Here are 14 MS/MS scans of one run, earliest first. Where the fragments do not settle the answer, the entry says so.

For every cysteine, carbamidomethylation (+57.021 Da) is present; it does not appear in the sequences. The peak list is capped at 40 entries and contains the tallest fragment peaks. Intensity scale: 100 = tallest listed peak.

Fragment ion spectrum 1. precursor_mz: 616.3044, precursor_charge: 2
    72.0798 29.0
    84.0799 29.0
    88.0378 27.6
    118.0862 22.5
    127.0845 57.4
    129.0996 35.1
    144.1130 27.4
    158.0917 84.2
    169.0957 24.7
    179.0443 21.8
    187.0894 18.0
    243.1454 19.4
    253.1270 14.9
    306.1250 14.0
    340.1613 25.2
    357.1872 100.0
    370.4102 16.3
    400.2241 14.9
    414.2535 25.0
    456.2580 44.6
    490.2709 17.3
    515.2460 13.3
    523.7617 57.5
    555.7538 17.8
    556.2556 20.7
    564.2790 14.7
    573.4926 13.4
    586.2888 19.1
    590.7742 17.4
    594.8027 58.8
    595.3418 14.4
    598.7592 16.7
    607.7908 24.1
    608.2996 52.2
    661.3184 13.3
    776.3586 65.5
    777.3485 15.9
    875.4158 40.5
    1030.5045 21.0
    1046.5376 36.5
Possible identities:
1. NAK(+43.01)VDGDNVTR, 40%
Assigned peaks:
    72.0798 29.0 [imm V]
    84.0799 29.0 [?]
    88.0378 27.6 [imm D]
    118.0862 22.5 [?]
    127.0845 57.4 [?]
    129.0996 35.1 [?]
    144.1130 27.4 [?]
    158.0917 84.2 [a2]
    169.0957 24.7 [?]
    179.0443 21.8 [?]
    187.0894 18.0 [?]
    243.1454 19.4 [int. AK(+43.01)]
    253.1270 14.9 [?]
    306.1250 14.0 [?]
    340.1613 25.2 [b3-NH3]
    357.1872 100.0 [b3]
    370.4102 16.3 [?]
    400.2241 14.9 [?]
    414.2535 25.0 [?]
    456.2580 44.6 [b4]
    490.2709 17.3 [?]
    515.2460 13.3 [y9-NH3++]
    523.7617 57.5 [y9++]
    555.7538 17.8 [?]
    556.2556 20.7 [?]
    564.2790 14.7 [?]
    573.4926 13.4 [?]
    586.2888 19.1 [y5-H2O]
    590.7742 17.4 [?]
    594.8027 58.8 [?]
    595.3418 14.4 [?]
    598.7592 16.7 [?]
    607.7908 24.1 [precursor-NH3++]
    608.2996 52.2 [?]
    661.3184 13.3 [y6]
    776.3586 65.5 [y7]
    777.3485 15.9 [?]
    875.4158 40.5 [y8]
    1030.5045 21.0 [?]
    1046.5376 36.5 [y9]

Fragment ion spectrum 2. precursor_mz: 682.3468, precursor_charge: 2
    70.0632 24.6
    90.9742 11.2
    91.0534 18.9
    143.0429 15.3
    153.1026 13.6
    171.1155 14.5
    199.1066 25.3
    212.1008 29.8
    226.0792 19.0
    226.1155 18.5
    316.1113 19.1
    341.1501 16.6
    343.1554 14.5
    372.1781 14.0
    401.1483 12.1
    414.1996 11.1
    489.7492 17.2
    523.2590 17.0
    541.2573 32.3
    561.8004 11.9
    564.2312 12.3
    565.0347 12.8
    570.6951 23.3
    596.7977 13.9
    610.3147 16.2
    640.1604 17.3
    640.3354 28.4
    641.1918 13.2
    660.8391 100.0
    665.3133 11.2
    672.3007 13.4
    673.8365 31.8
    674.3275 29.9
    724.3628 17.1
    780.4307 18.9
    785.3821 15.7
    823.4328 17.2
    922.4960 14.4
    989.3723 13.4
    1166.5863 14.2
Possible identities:
1. TPNEVVYKENK(+43.01), 20%
2. TPNEVVYK(+43.01)ENK, 20%
The doubt is over which residue is modified.
Assigned peaks for the leading candidate:
    70.0632 24.6 [imm P]
    90.9742 11.2 [?]
    91.0534 18.9 [?]
    143.0429 15.3 [?]
    153.1026 13.6 [?]
    171.1155 14.5 [a2]
    199.1066 25.3 [b2]
    212.1008 29.8 [?]
    226.0792 19.0 [?]
    226.1155 18.5 [?]
    316.1113 19.1 [?]
    341.1501 16.6 [?]
    343.1554 14.5 [?]
    372.1781 14.0 [?]
    401.1483 12.1 [?]
    414.1996 11.1 [?]
    489.7492 17.2 [?]
    523.2590 17.0 [b5-H2O]
    541.2573 32.3 [b5]
    561.8004 11.9 [?]
    564.2312 12.3 [?]
    565.0347 12.8 [?]
    570.6951 23.3 [?]
    596.7977 13.9 [?]
    610.3147 16.2 [?]
    640.1604 17.3 [?]
    640.3354 28.4 [b6]
    641.1918 13.2 [?]
    660.8391 100.0 [?]
    665.3133 11.2 [?]
    672.3007 13.4 [?]
    673.8365 31.8 [precursor-NH3++]
    674.3275 29.9 [?]
    724.3628 17.1 [y5]
    780.4307 18.9 [?]
    785.3821 15.7 [b7-H2O]
    823.4328 17.2 [y6]
    922.4960 14.4 [y7]
    989.3723 13.4 [?]
    1166.5863 14.2 [?]

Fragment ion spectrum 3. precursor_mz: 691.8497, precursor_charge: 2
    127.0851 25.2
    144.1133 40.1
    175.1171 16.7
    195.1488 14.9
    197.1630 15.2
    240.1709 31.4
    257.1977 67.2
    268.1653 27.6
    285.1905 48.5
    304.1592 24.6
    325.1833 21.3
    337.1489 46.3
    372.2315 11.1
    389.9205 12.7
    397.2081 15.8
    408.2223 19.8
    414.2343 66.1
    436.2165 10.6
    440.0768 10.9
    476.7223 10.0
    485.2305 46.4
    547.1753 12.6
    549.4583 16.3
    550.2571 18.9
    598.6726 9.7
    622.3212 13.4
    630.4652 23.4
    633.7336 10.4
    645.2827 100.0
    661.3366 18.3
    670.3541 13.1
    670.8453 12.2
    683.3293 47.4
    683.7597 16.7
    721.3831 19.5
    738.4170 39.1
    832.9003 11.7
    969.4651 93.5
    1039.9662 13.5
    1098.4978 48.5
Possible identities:
1. K(+43.01)IEPQVPEDER, 90%
Assigned peaks:
    127.0851 25.2 [?]
    144.1133 40.1 [a1]
    175.1171 16.7 [y1]
    195.1488 14.9 [?]
    197.1630 15.2 [?]
    240.1709 31.4 [?]
    257.1977 67.2 [a2]
    268.1653 27.6 [b2-NH3]
    285.1905 48.5 [b2]
    304.1592 24.6 [y2]
    325.1833 21.3 [int. PQV]
    337.1489 46.3 [?]
    372.2315 11.1 [?]
    389.9205 12.7 [?]
    397.2081 15.8 [b3-NH3]
    408.2223 19.8 [?]
    414.2343 66.1 [b3]
    436.2165 10.6 [?]
    440.0768 10.9 [?]
    476.7223 10.0 [y8-NH3++]
    485.2305 46.4 [y8++]
    547.1753 12.6 [?]
    549.4583 16.3 [?]
    550.2571 18.9 [?]
    598.6726 9.7 [?]
    622.3212 13.4 [b5-NH3]
    630.4652 23.4 [?]
    633.7336 10.4 [?]
    645.2827 100.0 [y5]
    661.3366 18.3 [?]
    670.3541 13.1 [?]
    670.8453 12.2 [?]
    683.3293 47.4 [precursor-NH3++]
    683.7597 16.7 [?]
    721.3831 19.5 [b6-NH3]
    738.4170 39.1 [b6]
    832.9003 11.7 [?]
    969.4651 93.5 [y8]
    1039.9662 13.5 [?]
    1098.4978 48.5 [y9]

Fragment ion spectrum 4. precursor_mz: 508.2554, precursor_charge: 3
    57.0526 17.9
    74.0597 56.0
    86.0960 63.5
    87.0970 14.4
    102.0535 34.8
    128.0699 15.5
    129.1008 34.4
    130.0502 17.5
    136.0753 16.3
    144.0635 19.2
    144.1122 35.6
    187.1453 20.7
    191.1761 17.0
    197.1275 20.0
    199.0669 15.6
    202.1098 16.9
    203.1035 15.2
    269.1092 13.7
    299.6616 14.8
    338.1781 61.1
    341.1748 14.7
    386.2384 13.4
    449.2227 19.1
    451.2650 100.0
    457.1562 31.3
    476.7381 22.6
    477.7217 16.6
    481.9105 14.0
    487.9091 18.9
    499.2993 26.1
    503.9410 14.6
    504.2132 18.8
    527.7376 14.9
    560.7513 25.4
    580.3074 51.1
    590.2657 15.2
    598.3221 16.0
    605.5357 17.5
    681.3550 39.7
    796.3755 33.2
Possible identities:
1. TLK(+43.01)PDEDTEIYR, 60%
2. (+43.01)-TLKPDEDTEIYR, 25%
The doubt is over which residue is modified.
Assigned peaks for the leading candidate:
    57.0526 17.9 [?]
    74.0597 56.0 [a1]
    86.0960 63.5 [imm L/I]
    87.0970 14.4 [?]
    102.0535 34.8 [imm E]
    128.0699 15.5 [?]
    129.1008 34.4 [?]
    130.0502 17.5 [?]
    136.0753 16.3 [imm Y]
    144.0635 19.2 [?]
    144.1122 35.6 [?]
    187.1453 20.7 [a2]
    191.1761 17.0 [?]
    197.1275 20.0 [b2-H2O]
    199.0669 15.6 [?]
    202.1098 16.9 [?]
    203.1035 15.2 [?]
    269.1092 13.7 [?]
    299.6616 14.8 [b5++]
    338.1781 61.1 [y2]
    341.1748 14.7 [?]
    386.2384 13.4 [b3]
    449.2227 19.1 [?]
    451.2650 100.0 [y3]
    457.1562 31.3 [int. PDED]
    476.7381 22.6 [?]
    477.7217 16.6 [?]
    481.9105 14.0 [?]
    487.9091 18.9 [?]
    499.2993 26.1 [?]
    503.9410 14.6 [?]
    504.2132 18.8 [?]
    527.7376 14.9 [b9-H2O++]
    560.7513 25.4 [?]
    580.3074 51.1 [y4]
    590.2657 15.2 [?]
    598.3221 16.0 [b5]
    605.5357 17.5 [?]
    681.3550 39.7 [y5]
    796.3755 33.2 [y6]

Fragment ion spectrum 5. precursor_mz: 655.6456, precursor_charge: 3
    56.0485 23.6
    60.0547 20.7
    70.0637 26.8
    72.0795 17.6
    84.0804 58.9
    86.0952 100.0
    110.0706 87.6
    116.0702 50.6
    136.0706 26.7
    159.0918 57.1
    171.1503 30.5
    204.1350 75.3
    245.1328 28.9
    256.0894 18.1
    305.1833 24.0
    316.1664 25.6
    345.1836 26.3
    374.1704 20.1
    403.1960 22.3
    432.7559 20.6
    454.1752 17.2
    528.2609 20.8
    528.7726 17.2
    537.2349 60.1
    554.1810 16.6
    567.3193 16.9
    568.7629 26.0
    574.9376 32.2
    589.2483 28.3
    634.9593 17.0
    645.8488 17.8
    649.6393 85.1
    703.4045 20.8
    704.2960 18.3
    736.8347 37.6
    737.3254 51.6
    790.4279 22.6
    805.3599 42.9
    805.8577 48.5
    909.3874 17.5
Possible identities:
1. (+27.99)-TLIHGEDDEHSLDGITGK, 25%
2. T(+27.99)LIHGEDDEHSLDGITGK, 10%
The doubt is over which residue is modified.
Assigned peaks for the leading candidate:
    56.0485 23.6 [?]
    60.0547 20.7 [?]
    70.0637 26.8 [?]
    72.0795 17.6 [?]
    84.0804 58.9 [imm K-NH3]
    86.0952 100.0 [imm L/I]
    110.0706 87.6 [imm H]
    116.0702 50.6 [?]
    136.0706 26.7 [?]
    159.0918 57.1 [?]
    171.1503 30.5 [?]
    204.1350 75.3 [y2]
    245.1328 28.9 [?]
    256.0894 18.1 [?]
    305.1833 24.0 [y3]
    316.1664 25.6 [?]
    345.1836 26.3 [?]
    374.1704 20.1 [?]
    403.1960 22.3 [?]
    432.7559 20.6 [?]
    454.1752 17.2 [?]
    528.2609 20.8 [?]
    528.7726 17.2 [y10++]
    537.2349 60.1 [?]
    554.1810 16.6 [?]
    567.3193 16.9 [?]
    568.7629 26.0 [?]
    574.9376 32.2 [y16+++]
    589.2483 28.3 [?]
    634.9593 17.0 [?]
    645.8488 17.8 [?]
    649.6393 85.1 [precursor-H2O+++]
    703.4045 20.8 [y7]
    704.2960 18.3 [?]
    736.8347 37.6 [y14++]
    737.3254 51.6 [?]
    790.4279 22.6 [y8]
    805.3599 42.9 [y15++]
    805.8577 48.5 [y15++ M+1]
    909.3874 17.5 [b8]

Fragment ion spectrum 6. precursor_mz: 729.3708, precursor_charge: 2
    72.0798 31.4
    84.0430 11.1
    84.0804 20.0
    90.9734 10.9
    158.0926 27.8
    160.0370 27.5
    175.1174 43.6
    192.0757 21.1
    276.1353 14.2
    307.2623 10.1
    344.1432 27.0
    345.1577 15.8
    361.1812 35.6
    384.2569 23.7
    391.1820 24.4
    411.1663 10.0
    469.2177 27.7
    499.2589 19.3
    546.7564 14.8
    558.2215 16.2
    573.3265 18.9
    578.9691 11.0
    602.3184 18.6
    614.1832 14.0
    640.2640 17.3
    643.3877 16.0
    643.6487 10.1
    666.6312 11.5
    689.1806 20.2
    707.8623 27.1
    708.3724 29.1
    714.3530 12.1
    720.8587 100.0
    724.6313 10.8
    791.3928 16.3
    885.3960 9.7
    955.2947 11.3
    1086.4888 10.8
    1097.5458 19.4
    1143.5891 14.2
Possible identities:
1. (+43.01)-DRQDVIDLVGER, 35%
Assigned peaks:
    72.0798 31.4 [imm V]
    84.0430 11.1 [imm E-H2O]
    84.0804 20.0 [?]
    90.9734 10.9 [?]
    158.0926 27.8 [y1-NH3]
    160.0370 27.5 [?]
    175.1174 43.6 [y1]
    192.0757 21.1 [?]
    276.1353 14.2 [?]
    307.2623 10.1 [?]
    344.1432 27.0 [?]
    345.1577 15.8 [?]
    361.1812 35.6 [y3]
    384.2569 23.7 [?]
    391.1820 24.4 [?]
    411.1663 10.0 [?]
    469.2177 27.7 [?]
    499.2589 19.3 [y9-H2O++]
    546.7564 14.8 [?]
    558.2215 16.2 [b4]
    573.3265 18.9 [y5]
    578.9691 11.0 [?]
    602.3184 18.6 [?]
    614.1832 14.0 [?]
    640.2640 17.3 [b5-NH3]
    643.3877 16.0 [?]
    643.6487 10.1 [?]
    666.6312 11.5 [?]
    689.1806 20.2 [?]
    707.8623 27.1 [?]
    708.3724 29.1 [?]
    714.3530 12.1 [?]
    720.8587 100.0 [?]
    724.6313 10.8 [?]
    791.3928 16.3 [?]
    885.3960 9.7 [b7]
    955.2947 11.3 [?]
    1086.4888 10.8 [?]
    1097.5458 19.4 [b9]
    1143.5891 14.2 [y10]

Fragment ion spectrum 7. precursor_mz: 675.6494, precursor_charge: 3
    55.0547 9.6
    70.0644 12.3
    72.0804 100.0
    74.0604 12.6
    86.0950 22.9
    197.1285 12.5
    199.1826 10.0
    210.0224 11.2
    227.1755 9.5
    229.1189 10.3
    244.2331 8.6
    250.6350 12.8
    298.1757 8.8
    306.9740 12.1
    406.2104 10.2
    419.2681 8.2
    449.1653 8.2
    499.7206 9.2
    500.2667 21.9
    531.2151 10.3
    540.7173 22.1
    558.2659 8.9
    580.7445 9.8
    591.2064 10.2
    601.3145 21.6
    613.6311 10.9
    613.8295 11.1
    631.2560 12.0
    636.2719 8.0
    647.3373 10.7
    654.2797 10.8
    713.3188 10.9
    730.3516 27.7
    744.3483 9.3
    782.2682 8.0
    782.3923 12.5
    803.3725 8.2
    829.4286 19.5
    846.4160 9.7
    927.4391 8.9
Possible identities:
1. EGM(+15.99)EESVPVTVVETPPMR + a sodium ion in place of a proton (+21.982 Da) (site open), 40%
Assigned peaks:
    55.0547 9.6 [?]
    70.0644 12.3 [imm P]
    72.0804 100.0 [imm V]
    74.0604 12.6 [imm T]
    86.0950 22.9 [?]
    197.1285 12.5 [int. VP]
    199.1826 10.0 [?]
    210.0224 11.2 [?]
    227.1755 9.5 [?]
    229.1189 10.3 [int. VE]
    244.2331 8.6 [?]
    250.6350 12.8 [y4++]
    298.1757 8.8 [int. PVT]
    306.9740 12.1 [?]
    406.2104 10.2 [y7-H2O++]
    419.2681 8.2 [?]
    449.1653 8.2 [?]
    499.7206 9.2 [?]
    500.2667 21.9 [y4]
    531.2151 10.3 [?]
    540.7173 22.1 [?]
    558.2659 8.9 [?]
    580.7445 9.8 [?]
    591.2064 10.2 [?]
    601.3145 21.6 [y5]
    613.6311 10.9 [?]
    613.8295 11.1 [?]
    631.2560 12.0 [?]
    636.2719 8.0 [?]
    647.3373 10.7 [?]
    654.2797 10.8 [?]
    713.3188 10.9 [y6-NH3]
    730.3516 27.7 [y6]
    744.3483 9.3 [?]
    782.2682 8.0 [b7-H2O]
    782.3923 12.5 [?]
    803.3725 8.2 [?]
    829.4286 19.5 [y7]
    846.4160 9.7 [y15++]
    927.4391 8.9 [?]

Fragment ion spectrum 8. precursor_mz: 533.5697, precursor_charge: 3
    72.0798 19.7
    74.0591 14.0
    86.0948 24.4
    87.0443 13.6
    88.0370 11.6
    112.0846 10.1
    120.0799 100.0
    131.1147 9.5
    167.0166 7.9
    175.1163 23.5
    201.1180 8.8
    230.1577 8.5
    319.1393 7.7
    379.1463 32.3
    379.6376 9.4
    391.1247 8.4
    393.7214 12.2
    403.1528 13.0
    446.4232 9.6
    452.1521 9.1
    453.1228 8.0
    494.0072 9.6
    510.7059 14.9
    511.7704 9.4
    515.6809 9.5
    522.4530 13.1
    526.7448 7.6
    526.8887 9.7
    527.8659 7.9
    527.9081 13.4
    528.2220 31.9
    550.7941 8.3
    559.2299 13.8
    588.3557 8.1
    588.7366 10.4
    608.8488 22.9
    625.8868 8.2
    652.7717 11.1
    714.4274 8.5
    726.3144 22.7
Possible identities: none found

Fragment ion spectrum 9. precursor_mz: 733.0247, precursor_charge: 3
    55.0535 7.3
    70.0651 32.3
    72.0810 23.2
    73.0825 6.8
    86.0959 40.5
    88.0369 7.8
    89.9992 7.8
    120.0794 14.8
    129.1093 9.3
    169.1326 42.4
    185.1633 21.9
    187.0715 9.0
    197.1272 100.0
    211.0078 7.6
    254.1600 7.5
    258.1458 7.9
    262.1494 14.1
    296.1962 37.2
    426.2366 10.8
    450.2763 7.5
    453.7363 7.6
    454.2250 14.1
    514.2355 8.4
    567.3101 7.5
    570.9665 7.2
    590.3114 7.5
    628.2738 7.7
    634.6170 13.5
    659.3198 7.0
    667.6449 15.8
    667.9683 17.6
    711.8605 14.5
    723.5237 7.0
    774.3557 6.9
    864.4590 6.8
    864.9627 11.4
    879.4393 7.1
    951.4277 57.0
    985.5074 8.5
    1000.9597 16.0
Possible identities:
1. PVVPADAVISCTACLEHDSR, 55%
Assigned peaks:
    55.0535 7.3 [?]
    70.0651 32.3 [imm P]
    72.0810 23.2 [imm V]
    73.0825 6.8 [?]
    86.0959 40.5 [imm L/I]
    88.0369 7.8 [?]
    89.9992 7.8 [?]
    120.0794 14.8 [?]
    129.1093 9.3 [?]
    169.1326 42.4 [a2]
    185.1633 21.9 [?]
    187.0715 9.0 [int. AD]
    197.1272 100.0 [b2]
    211.0078 7.6 [?]
    254.1600 7.5 [?]
    258.1458 7.9 [?]
    262.1494 14.1 [y2]
    296.1962 37.2 [b3]
    426.2366 10.8 [?]
    450.2763 7.5 [?]
    453.7363 7.6 [?]
    454.2250 14.1 [int. PADAV]
    514.2355 8.4 [y4]
    567.3101 7.5 [int. PADAVI]
    570.9665 7.2 [?]
    590.3114 7.5 [?]
    628.2738 7.7 [?]
    634.6170 13.5 [y17+++]
    659.3198 7.0 [?]
    667.6449 15.8 [y18+++]
    667.9683 17.6 [?]
    711.8605 14.5 [?]
    723.5237 7.0 [?]
    774.3557 6.9 [y13++]
    864.4590 6.8 [?]
    864.9627 11.4 [?]
    879.4393 7.1 [?]
    951.4277 57.0 [y17++]
    985.5074 8.5 [?]
    1000.9597 16.0 [y18++]

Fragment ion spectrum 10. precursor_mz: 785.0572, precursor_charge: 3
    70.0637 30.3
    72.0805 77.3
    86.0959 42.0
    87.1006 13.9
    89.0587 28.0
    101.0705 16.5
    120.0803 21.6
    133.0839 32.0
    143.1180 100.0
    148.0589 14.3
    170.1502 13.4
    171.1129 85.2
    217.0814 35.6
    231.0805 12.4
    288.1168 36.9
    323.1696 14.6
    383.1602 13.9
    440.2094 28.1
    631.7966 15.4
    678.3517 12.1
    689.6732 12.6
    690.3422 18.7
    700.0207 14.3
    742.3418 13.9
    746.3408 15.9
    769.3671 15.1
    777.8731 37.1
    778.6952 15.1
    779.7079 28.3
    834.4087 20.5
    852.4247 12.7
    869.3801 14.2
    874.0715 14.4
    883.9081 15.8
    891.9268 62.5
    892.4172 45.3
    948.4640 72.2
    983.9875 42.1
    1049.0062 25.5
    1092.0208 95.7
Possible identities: no reliable match

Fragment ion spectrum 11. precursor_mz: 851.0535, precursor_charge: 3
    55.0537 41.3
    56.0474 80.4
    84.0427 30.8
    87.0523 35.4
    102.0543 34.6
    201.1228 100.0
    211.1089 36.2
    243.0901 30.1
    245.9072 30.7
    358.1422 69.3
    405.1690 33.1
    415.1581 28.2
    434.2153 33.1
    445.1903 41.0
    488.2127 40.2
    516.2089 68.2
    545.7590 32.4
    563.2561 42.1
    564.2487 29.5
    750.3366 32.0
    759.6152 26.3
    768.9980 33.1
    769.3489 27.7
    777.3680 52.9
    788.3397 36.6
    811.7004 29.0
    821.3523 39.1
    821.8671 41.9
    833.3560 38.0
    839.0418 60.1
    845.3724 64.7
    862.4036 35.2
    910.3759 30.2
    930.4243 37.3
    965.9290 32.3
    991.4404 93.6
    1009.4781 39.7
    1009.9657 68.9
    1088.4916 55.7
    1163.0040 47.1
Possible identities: no peptide assigned

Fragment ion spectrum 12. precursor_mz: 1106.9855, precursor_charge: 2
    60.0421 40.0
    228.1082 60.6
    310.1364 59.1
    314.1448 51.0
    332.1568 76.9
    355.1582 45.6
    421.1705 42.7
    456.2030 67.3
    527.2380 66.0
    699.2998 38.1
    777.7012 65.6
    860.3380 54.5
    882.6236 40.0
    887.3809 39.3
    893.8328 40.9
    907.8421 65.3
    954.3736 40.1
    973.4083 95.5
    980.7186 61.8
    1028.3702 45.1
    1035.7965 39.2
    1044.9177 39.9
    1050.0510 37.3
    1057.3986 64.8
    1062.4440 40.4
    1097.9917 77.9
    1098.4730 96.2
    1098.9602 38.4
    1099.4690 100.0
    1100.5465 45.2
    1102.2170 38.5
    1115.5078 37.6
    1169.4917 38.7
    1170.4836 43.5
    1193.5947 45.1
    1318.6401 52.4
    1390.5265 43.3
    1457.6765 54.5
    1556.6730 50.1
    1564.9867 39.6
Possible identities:
1. TPEQAMSDLASQLEQTEQNA plus a sodium ion in place of a proton (+21.982 Da), site not determined, 40%
Assigned peaks:
    60.0421 40.0 [?]
    228.1082 60.6 [?]
    310.1364 59.1 [b3-H2O]
    314.1448 51.0 [y3-H2O]
    332.1568 76.9 [y3]
    355.1582 45.6 [int. PEQ]
    421.1705 42.7 [?]
    456.2030 67.3 [b4]
    527.2380 66.0 [b5]
    699.2998 38.1 [?]
    777.7012 65.6 [?]
    860.3380 54.5 [b8]
    882.6236 40.0 [?]
    887.3809 39.3 [?]
    893.8328 40.9 [?]
    907.8421 65.3 [?]
    954.3736 40.1 [?]
    973.4083 95.5 [b9]
    980.7186 61.8 [?]
    1028.3702 45.1 [?]
    1035.7965 39.2 [?]
    1044.9177 39.9 [?]
    1050.0510 37.3 [?]
    1057.3986 64.8 [?]
    1062.4440 40.4 [?]
    1097.9917 77.9 [?]
    1098.4730 96.2 [precursor-NH3++]
    1098.9602 38.4 [?]
    1099.4690 100.0 [?]
    1100.5465 45.2 [?]
    1102.2170 38.5 [?]
    1115.5078 37.6 [?]
    1169.4917 38.7 [y10]
    1170.4836 43.5 [?]
    1193.5947 45.1 [?]
    1318.6401 52.4 [?]
    1390.5265 43.3 [?]
    1457.6765 54.5 [?]
    1556.6730 50.1 [?]
    1564.9867 39.6 [?]

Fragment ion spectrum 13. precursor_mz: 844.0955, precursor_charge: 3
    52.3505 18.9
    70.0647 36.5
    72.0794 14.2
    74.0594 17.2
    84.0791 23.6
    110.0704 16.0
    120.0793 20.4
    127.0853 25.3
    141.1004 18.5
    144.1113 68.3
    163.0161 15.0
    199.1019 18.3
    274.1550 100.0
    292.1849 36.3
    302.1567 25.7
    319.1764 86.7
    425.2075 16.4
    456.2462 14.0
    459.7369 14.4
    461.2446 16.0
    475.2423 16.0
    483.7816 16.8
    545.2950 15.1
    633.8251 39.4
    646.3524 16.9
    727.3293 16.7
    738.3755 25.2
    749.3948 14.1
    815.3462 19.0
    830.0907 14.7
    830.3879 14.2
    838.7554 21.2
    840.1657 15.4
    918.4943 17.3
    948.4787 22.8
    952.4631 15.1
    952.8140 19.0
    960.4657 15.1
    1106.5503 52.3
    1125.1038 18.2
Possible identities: unassigned

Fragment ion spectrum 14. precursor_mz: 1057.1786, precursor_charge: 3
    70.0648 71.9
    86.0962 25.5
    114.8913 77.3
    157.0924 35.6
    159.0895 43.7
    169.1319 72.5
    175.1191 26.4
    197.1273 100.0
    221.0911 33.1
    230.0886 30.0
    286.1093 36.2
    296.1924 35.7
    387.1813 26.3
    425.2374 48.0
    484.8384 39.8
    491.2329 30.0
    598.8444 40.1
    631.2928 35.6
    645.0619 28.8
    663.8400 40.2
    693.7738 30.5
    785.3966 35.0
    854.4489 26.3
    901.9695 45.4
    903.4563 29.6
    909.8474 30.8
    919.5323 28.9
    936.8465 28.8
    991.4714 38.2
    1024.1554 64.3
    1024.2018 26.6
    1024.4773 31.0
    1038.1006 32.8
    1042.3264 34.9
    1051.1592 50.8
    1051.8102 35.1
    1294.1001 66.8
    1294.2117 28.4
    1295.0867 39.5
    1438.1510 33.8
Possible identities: not identified

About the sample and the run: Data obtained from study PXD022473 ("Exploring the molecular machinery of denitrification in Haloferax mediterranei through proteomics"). Biological source: Haloferax mediterranei ATCC 33500. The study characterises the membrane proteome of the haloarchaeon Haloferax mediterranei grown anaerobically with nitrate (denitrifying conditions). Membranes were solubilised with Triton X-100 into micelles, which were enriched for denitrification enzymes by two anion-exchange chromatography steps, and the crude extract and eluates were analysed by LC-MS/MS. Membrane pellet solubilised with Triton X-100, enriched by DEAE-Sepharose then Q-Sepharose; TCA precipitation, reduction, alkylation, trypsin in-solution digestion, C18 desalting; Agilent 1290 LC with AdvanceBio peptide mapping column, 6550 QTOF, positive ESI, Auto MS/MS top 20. Recorded for this sample: strain: R-4 (ATCC 33500); material: membrane fraction (detergent micelles); genotype: wild type; treatment: anaerobic with 50 mM nitrate (denitrifying); time: 6 days anaerobic incubation; medium: 20% salt water with 0.5% yeast extract; extract: Triton X-100 solubilised membrane proteins; method: reversed-phase peptide LC, positive ESI QTOF, Auto MS/MS. Cleavage enzyme: trypsin. Fragmentation type: CID.